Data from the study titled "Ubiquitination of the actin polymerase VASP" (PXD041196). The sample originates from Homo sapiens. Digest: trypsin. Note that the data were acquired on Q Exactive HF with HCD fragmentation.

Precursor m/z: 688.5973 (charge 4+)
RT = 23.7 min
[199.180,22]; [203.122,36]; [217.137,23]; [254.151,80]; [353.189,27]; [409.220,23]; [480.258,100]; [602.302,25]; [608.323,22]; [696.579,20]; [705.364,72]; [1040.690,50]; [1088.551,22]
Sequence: ATVMLYDDGNKRWLPAGTGPQAFSR
Probability: 60%
Runners-up: anything else, 40%
Neutral mass: 2750.360 Da
Assignments:
254.151,b3-H2O
353.189,y6++
409.220,y3
480.258,y4
608.323,y5
705.364,y6
1088.551,y11